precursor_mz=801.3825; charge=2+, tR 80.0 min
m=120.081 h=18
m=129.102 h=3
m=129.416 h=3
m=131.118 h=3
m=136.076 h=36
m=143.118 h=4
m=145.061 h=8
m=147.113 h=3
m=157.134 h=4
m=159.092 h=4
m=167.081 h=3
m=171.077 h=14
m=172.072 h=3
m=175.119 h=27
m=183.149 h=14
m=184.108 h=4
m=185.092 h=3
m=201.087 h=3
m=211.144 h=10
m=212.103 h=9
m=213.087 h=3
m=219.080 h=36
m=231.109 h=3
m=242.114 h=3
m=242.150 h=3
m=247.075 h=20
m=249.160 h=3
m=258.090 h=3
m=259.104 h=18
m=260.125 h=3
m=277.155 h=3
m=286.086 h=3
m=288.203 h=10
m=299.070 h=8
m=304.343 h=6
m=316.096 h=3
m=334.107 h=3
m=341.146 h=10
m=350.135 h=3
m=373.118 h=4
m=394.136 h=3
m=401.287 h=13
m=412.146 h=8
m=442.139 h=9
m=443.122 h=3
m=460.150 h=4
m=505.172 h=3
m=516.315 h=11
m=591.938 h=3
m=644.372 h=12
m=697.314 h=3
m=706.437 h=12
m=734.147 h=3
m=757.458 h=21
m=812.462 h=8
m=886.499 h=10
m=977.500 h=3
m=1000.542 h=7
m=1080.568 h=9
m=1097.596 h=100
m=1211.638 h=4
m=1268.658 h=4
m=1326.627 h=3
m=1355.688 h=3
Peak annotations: 175.12 (y1), 288.20 (y2), 401.29 (y3), 516.32 (y4), 644.37 (y5), 757.46 (y6), 886.50 (y7), 1000.54 (y8), 1097.60 (y9), 1211.64 (y10), 1268.66 (y11), 1355.69 (y12), 247.08 (b2), 334.11 (b3), 505.17 (b5), 1080.57 (y9-NH3), 316.10 (b3-H2O), 373.12 (b4-H2O), 219.08 (a2), 145.06 (SG internal), 172.07 (GN internal), 184.11 (NP-CO internal), 212.10 (NP internal), 242.15 (LQ internal), 259.10 (SGN internal), 341.15 (PNE internal), 697.31 (PNELQD internal)
Likeliest peptide: DMSGNPNELQDLLR
Est. probability: 99%
Elemental formula: C65H108N20O25S
Precursor error: -0.7 ppm
Intensity explained: 62%
Backbone bonds with an ion: 12 of 13
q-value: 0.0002
Neutral mass: 1600.750 Da
Stretches of unproven order: D1-M2

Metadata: Cleaved with trypsin. Instrument for these spectra: Q Exactive.